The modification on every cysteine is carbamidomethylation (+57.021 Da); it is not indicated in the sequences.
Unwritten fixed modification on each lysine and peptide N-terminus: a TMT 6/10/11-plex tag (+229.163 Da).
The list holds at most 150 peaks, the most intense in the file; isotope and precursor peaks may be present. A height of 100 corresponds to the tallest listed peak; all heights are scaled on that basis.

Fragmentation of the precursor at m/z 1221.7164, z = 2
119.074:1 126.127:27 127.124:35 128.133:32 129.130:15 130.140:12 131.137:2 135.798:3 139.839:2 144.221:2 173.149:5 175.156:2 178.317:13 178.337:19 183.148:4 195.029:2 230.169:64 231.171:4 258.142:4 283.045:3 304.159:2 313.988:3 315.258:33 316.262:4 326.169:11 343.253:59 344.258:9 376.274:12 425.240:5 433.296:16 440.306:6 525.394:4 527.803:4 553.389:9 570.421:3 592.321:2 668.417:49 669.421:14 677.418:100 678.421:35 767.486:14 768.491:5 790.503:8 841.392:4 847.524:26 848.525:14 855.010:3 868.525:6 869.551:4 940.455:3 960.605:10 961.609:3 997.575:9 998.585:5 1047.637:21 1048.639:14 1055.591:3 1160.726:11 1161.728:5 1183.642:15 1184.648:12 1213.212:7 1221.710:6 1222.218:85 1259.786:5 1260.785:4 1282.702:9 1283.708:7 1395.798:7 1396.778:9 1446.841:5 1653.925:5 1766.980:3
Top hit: LPIDVTEGEVISLGLPFGK (prob. 99%)
Formula: C108[13C]8H190N22[15N]2O32
Monoisotopic mass: 2441.4187 Da
Mass error: -0.2 ppm
Explained intensity: 80%
Backbone bonds with an ion: 16 of 18
Residues the ladder does not order: G8-E9, P16-F17
Assignments:
- 126.127: reporter
- 127.124: reporter
- 128.133: reporter
- 129.130: reporter
- 130.140: reporter
- 131.137: reporter
- 230.169: tag ion
- 231.171: tag ion+i
- 258.142: int(SLG)
- 315.258: a1
- 316.262: a1+i
- 326.169: int(PID)
- 343.253: b1
- 344.258: b1+i
- 376.274: y1
- 425.240: int(PIDV)
- 433.296: y2
- 440.306: b2
- 525.394: a3
- 553.389: b3
- 668.417: b4
- 669.421: b4+i
- 677.418: y4
- 678.421: y4+i
- 767.486: b5
- 768.491: b5+i
- 790.503: y5
- 847.524: y6
- 848.525: y6+i
- 868.525: b6
- 960.605: y7
- 961.609: y7+i
- 997.575: b7
- 998.585: b7+i
- 1047.637: y8
- 1048.639: y8+i
- 1160.726: y9
- 1161.728: y9+i
- 1183.642: b9
- 1184.648: b9+i
- 1213.212: precursor-NH3^2
- 1221.710: precursor^2
- 1259.786: y10
- 1260.785: y10+i
- 1282.702: b10
- 1283.708: b10+i
- 1395.798: b11

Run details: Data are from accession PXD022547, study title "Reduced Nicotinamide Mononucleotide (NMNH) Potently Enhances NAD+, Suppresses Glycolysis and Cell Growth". Source species: Homo sapiens. Recorded for this sample: material: cultured cells. Digestion protease: trypsin. Spectra were recorded on Orbitrap Fusion Lumos using HCD fragmentation.